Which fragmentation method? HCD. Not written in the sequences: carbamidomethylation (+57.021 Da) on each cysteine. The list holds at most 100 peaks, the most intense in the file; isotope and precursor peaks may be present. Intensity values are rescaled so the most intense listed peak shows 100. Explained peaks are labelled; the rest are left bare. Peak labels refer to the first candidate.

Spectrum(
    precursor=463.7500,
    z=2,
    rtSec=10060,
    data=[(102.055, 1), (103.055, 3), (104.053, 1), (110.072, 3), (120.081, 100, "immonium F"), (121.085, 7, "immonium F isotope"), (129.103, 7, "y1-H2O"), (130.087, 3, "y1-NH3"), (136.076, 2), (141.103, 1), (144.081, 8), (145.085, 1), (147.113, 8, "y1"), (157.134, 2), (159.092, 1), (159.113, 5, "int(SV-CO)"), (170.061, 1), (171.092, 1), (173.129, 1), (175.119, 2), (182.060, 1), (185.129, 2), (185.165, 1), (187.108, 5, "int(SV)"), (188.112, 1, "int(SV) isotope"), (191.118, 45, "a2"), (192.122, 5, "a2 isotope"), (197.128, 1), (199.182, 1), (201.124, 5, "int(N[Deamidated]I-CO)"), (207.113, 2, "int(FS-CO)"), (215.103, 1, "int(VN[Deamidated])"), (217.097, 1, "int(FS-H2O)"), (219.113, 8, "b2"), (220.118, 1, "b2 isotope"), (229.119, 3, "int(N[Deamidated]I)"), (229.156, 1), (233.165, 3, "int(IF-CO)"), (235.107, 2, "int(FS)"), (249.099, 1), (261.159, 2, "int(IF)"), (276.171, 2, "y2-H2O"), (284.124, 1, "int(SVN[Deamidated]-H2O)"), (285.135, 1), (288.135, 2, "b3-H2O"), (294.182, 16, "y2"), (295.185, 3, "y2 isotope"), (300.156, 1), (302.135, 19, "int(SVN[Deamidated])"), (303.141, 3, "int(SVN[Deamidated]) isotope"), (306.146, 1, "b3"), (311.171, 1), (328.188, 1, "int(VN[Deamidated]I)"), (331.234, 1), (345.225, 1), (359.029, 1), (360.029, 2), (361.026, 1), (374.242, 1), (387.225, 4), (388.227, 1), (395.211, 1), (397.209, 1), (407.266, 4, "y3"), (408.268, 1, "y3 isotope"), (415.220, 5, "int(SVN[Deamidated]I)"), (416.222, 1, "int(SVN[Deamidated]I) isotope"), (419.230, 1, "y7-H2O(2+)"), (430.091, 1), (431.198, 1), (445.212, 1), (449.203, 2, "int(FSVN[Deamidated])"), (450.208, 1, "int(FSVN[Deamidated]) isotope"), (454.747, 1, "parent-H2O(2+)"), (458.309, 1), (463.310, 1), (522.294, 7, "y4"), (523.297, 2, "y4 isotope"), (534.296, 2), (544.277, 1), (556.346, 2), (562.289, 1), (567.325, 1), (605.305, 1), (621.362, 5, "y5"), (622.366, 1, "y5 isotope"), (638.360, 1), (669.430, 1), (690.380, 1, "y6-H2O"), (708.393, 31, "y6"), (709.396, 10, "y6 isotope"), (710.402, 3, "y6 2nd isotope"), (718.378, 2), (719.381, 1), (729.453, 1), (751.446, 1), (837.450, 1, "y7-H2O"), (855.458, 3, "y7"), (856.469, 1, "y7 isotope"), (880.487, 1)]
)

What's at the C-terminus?
Lysine (K)

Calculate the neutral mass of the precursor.
It comes to 925.485 Da, via (m/z − 1.00728) × 2.

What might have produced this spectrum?
AFSVN[Deamidated]IFK (high, 99%)

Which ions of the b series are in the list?
b2 and b3.

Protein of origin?
Lysosome-associated membrane glycoprotein 1 (LAMP1, P11279), residues 349 to 356.

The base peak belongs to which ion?
The signal at m/z 120.081 corresponds to immonium F, namely the immonium ion of phenylalanine.

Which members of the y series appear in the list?
y1, y2, y3, y4, y5, y6 and y7.